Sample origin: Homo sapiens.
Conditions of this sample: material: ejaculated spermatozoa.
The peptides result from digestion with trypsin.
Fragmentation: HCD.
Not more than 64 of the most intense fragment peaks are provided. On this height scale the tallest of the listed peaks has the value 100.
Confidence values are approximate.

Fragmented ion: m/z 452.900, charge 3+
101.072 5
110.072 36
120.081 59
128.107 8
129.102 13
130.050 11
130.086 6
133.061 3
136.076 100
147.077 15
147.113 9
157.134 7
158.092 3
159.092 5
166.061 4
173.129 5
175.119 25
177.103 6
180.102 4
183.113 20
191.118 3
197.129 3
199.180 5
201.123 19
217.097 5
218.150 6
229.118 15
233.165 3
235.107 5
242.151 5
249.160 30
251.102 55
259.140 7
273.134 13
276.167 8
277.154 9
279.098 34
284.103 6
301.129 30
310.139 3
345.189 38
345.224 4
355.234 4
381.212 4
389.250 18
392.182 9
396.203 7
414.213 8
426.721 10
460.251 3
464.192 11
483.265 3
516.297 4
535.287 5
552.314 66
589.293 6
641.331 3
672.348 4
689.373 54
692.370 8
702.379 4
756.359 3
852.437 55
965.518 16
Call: LDYLYHYLTR
Est. probability: 90%
Theoretical neutral mass: 1355.6874 Da; Intensity explained: 71%; Source protein: Tetratricopeptide repeat protein 29 (TTC29, Q8NA56); Taxon: Homo sapiens; Precursor neutral mass: 1355.678 Da; Order not fixed by the main ion series: L1-D2
Fragment assignments:
101.072 5 n/a
110.072 36 immonium H
120.081 59 n/a
128.107 8 n/a
129.102 13 n/a
130.050 11 n/a
130.086 6 n/a
133.061 3 n/a
136.076 100 immonium Y
147.077 15 n/a
147.113 9 n/a
157.134 7 n/a
158.092 3 y1-NH3
159.092 5 n/a
166.061 4 n/a
173.129 5 n/a
175.119 25 y1
177.103 6 n/a
180.102 4 n/a
183.113 20 n/a
191.118 3 n/a
197.129 3 n/a
199.180 5 n/a
201.123 19 a2
217.097 5 n/a
218.150 6 n/a
229.118 15 b2
233.165 3 n/a
235.107 5 n/a
242.151 5 n/a
249.160 30 int(YL-CO)
251.102 55 int(DY-CO)
259.140 7 y2-NH3
273.134 13 int(YH-CO)
276.167 8 y2
277.154 9 int(YL)
279.098 34 int(DY)
284.103 6 n/a
301.129 30 int(YH)
310.139 3 n/a
345.189 38 y5++
345.224 4 n/a
355.234 4 n/a
381.212 4 n/a
389.250 18 y3
392.182 9 b3
396.203 7 n/a
414.213 8 int(LYH)
426.721 10 y6++
460.251 3 n/a
464.192 11 int(YHY)
483.265 3 y7++
516.297 4 n/a
535.287 5 y4-NH3
552.314 66 y4
589.293 6 n/a
641.331 3 n/a
672.348 4 y5-NH3
689.373 54 y5
692.370 8 n/a
702.379 4 n/a
756.359 3 n/a
852.437 55 y6
965.518 16 y7